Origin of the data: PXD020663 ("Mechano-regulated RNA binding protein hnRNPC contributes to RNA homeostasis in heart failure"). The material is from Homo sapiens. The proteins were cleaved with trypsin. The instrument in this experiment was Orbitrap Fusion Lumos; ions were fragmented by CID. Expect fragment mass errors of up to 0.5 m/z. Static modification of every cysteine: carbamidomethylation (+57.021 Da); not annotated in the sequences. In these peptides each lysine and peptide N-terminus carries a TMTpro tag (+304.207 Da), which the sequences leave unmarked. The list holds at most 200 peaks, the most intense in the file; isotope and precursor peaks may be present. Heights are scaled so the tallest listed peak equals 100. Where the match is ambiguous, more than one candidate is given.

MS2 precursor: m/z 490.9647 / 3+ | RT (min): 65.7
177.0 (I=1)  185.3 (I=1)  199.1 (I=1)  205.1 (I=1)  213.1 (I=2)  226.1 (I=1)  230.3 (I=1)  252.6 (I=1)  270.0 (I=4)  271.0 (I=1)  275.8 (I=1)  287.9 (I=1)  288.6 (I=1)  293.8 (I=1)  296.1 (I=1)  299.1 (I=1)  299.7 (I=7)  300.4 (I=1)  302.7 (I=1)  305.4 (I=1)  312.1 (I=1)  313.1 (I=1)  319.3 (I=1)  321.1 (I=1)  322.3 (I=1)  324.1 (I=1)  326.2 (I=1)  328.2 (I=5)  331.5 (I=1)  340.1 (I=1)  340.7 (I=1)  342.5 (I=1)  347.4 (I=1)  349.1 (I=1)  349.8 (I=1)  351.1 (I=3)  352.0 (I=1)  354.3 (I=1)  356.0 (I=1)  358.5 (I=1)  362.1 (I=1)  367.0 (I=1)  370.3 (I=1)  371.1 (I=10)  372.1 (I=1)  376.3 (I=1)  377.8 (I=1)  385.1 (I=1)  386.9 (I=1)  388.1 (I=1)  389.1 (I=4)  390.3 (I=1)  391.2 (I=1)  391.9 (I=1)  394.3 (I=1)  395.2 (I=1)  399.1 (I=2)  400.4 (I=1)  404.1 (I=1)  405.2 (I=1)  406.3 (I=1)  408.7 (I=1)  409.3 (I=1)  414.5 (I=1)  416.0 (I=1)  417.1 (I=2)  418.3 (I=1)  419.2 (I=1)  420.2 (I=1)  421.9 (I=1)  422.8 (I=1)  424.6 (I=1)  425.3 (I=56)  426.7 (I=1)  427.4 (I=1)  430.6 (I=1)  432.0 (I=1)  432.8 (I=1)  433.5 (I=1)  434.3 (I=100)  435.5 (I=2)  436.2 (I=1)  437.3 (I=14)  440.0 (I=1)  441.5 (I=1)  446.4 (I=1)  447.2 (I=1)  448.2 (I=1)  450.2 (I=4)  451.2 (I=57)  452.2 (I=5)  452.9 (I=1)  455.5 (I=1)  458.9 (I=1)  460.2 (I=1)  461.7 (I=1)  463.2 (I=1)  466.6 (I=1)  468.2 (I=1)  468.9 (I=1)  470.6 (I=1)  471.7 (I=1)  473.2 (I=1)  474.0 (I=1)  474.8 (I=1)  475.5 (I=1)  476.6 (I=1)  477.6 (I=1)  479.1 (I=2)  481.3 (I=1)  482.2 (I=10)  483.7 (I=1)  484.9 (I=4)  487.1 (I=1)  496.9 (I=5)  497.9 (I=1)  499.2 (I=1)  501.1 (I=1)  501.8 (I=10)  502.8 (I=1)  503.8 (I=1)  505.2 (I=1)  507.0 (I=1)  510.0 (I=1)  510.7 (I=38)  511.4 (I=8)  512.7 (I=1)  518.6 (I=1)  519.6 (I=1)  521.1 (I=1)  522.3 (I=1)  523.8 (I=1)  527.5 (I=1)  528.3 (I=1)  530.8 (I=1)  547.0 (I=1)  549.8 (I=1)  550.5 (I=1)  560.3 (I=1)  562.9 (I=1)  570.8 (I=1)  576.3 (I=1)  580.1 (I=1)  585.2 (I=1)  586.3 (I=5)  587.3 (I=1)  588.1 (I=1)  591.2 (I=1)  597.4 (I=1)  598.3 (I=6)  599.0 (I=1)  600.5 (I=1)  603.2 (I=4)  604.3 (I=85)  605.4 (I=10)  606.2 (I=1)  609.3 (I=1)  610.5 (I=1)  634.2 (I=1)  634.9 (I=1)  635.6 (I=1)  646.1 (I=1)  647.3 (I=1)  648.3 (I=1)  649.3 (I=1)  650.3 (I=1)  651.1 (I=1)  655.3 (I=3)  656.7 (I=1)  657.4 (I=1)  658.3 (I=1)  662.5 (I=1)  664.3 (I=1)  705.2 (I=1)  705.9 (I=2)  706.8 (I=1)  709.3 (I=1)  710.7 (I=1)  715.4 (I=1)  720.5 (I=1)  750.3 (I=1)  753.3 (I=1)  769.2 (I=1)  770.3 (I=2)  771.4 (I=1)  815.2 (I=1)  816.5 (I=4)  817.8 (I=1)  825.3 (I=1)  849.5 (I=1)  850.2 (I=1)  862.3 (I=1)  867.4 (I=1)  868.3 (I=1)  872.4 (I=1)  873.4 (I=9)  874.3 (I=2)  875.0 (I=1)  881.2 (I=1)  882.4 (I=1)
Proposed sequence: LSVPDGFK
Estimated probability: 99%
Next best: none in contention
PTMs: only the fixed ones; Monoisotopic mass: 1469.8739 Da; Backbone bonds with an ion: 5 of 7; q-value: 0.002; From protein: Band 3 anion transport protein (SLC4A1, P02730); Position in protein: 632-639; Measured neutral mass: 1469.872 Da; Residues the ladder does not order: L1-V3
Ions assigned: {"299.7": "y2 2+", "328.2": "y3 2+", "351.1": "b4 2+", "425.3": "y5-H2O 2+", "434.3": "y5 2+", "437.3": "b6 2+", "451.2": "y1", "452.2": "y1 iso1", "484.9": "precursor-H2O 3+", "501.8": "b7-H2O 2+", "510.7": "b7 2+", "586.3": "b3-H2O", "587.3": "b3-H2O iso1", "598.3": "y2", "604.3": "b3", "605.4": "b3 iso1", "655.3": "y3", "816.5": "b5", "873.4": "b6", "874.3": "b6 iso1"}